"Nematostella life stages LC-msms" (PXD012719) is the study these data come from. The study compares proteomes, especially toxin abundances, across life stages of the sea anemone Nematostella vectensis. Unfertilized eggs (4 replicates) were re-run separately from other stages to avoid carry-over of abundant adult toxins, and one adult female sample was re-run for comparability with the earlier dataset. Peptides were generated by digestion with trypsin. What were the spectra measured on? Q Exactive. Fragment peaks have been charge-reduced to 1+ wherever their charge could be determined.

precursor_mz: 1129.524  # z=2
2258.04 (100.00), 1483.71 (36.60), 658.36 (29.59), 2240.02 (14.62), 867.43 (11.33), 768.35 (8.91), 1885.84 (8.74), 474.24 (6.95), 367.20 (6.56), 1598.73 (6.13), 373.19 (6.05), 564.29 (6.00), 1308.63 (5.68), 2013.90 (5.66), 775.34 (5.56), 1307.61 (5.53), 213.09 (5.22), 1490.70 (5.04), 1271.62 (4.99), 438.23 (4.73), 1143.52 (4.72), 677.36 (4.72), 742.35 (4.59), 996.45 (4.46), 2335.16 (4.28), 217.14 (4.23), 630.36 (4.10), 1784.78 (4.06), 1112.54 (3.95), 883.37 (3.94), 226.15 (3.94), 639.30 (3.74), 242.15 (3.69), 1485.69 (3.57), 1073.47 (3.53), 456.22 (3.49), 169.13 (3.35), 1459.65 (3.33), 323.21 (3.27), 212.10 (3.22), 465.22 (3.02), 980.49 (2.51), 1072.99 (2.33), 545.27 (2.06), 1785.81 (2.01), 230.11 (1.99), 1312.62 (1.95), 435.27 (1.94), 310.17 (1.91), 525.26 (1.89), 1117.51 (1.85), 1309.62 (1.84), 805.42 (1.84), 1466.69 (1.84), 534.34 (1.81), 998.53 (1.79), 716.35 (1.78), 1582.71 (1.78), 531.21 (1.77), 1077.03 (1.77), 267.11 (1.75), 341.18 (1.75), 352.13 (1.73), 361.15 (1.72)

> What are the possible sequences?
1. LMQTWDPDKFLDENSAGYK - near certain

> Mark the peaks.
217.14  a2+
310.17  y2+
341.18  int(PDK)
361.15  int(MQT)
367.20  y3+
373.19  b3+
438.23  y4+
456.22  b4-H2O+
474.24  b4+
525.26  y5+
639.30  y6+
716.35  int(PDKFLD)
742.35  y13++
768.35  y7+
775.34  b6+
883.37  y8+
996.45  y9+
1072.99  y18++
1143.52  y10+
1271.62  y11+
1466.69  y13-NH3+
1483.71  y13+
1490.70  b12+
1598.73  y14+
1784.78  y15+
1885.84  y16+
2013.90  y17+
2258.04  p+

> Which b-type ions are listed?
b3, b4, b6 and b12.

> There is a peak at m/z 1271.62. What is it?
m/z 1271.62: y11+, the last 11 residues (KFLDENSAGYK), charge 1+.